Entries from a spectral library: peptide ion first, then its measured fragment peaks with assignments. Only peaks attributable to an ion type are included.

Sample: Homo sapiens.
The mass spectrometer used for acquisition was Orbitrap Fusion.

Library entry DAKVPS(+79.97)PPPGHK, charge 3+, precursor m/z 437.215
129.102/754 y1-H2O,
130.086/104 y1-NH3,
147.113/117 y1,
159.077/936 a2,
187.072/320 b2,
266.163/165 y2-H2O,
268.154/99 y5++,
284.173/239 y2,
292.142/281 internal-PGH,
297.157/82 b3-H2O,
315.168/115 b3,
339.185/96 b7-H3PO4++,
341.195/162 y3,
389.197/191 internal-PPGH,
396.226/73 b4-H2O,
414.237/345 b4,
420.238/250 y4-H2O,
535.303/999 y5,
580.314/174 b6-H3PO4,
632.357/106 y6,
798.430/74 y8-H3PO4
Certainty: high, 99%

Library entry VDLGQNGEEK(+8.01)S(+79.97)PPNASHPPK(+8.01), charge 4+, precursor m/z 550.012
137.115/143 y1-H2O,
187.106/262 a2,
215.100/408 b2,
252.176/189 y2,
331.219/96 y3-H2O,
349.228/999 y3,
428.227/97 y8++,
476.751/419 y9++,
486.290/80 y4,
511.260/449 y10-H3PO4++,
573.314/95 y5,
604.277/154 internal-PPNASH,
644.345/134 y6,
758.394/117 y7,
785.855/93 y14++,
793.881/227 y15-H3PO4++,
794.395/175 y15-H3PO4++ isotope,
842.869/159 y15++,
855.436/256 y8,
886.425/120 y17-H3PO4++,
886.927/192 y17-H3PO4++ isotope,
952.484/259 y9,
1021.507/295 y10-H3PO4
Certainty: high, 99%

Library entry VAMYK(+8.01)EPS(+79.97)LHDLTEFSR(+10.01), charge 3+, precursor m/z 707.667
120.079/97 immonium F,
136.074/126 immonium Y,
143.116/461 a2,
171.110/517 b2,
185.125/184 y1,
300.175/282 internal-YK(+8.01),
302.149/257 b3,
419.222/232 y3,
429.215/193 internal-YK(+8.01)E,
507.739/394 y8++,
548.263/196 y4,
560.255/227 internal-MYK(+8.01)E,
564.283/93 y9++,
598.791/223 y10-H3PO4++,
631.296/317 y5-H2O,
647.315/535 y11-H3PO4++,
649.306/465 y5,
674.995/746 precursor-H3PO4+++,
711.837/352 y12-H3PO4++,
730.353/165 b6,
751.832/75 y12-H2O++,
762.386/542 y6,
779.888/545 y13-H3PO4++,
828.874/78 y13++,
861.416/599 y14-H3PO4++,
876.415/129 b15-H3PO4++,
877.412/999 y7,
910.424/107 y14++,
926.937/414 y15-H3PO4++,
962.450/171 y16-H3PO4++,
1009.503/136 b9-H3PO4,
1010.492/72 b9-H3PO4 isotope,
1014.467/276 y8,
1293.617/754 y11-H3PO4,
1422.651/121 y12-H3PO4
Certainty: high, 99%